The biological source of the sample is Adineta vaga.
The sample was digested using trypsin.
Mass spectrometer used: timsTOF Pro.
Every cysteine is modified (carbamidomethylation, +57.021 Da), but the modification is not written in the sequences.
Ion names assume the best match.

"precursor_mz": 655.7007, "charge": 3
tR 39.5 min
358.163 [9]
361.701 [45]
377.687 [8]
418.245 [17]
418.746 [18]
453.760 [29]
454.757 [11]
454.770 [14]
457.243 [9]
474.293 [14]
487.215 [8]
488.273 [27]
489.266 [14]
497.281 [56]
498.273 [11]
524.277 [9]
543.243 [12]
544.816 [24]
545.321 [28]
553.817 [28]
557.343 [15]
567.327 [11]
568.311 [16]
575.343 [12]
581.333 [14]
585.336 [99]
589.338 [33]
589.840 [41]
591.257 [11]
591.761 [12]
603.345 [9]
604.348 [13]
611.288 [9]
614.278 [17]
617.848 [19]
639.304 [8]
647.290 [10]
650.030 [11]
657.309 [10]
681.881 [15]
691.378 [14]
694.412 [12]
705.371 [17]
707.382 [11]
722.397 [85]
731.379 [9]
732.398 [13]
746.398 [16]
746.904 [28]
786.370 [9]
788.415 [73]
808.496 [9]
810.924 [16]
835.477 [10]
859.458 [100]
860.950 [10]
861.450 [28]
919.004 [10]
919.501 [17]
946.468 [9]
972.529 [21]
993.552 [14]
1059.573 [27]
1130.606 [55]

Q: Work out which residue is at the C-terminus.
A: Lysine [K].

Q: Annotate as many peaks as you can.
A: 474.293 y4+ | 603.345 y5+ +E | 788.415 y7+ +GQ | 859.458 y8+ +A | 972.529 y9+ +L | 1059.573 y10+ +S | 1130.606 y11+ +A | 919.004 y18++ | 585.336 b6+ | 722.397 b7+ +H | 361.701 b7++ | 835.477 b8+ +I | 418.245 b8++ | 453.760 b9++ +A | 993.552 b10+ +S | 497.281 b10++ | 553.817 b11++ +L | 589.338 b12++ +A | 617.848 b13++ +G | 681.881 b14++ +Q | 746.398 b15++ +E | 810.924 b16++ +E | 567.327 b6-H2O+ | 568.311 b6-NH3+ | 705.371 b7-NH3+ | 488.273 b10-H2O++ | 544.816 b11-H2O++ | 557.343 a6+ | 650.030 precursor-NH3+++ | 358.163 EEV internal | 418.746 b8++ isotope | 545.321 b11-H2O++ isotope | 589.840 b12++ isotope | 746.904 b15++ isotope | 919.501 y18++ isotope

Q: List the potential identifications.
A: KGNTALHIASLAGQEEVVK (99%)

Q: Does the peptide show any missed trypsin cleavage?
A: missed=1; after K1.

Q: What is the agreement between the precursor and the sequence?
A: The computed m/z is 655.6970; the error is therefore +5.7 ppm.

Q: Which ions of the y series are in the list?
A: y4, y5, y7, y8, y9, y10, y11 and y18.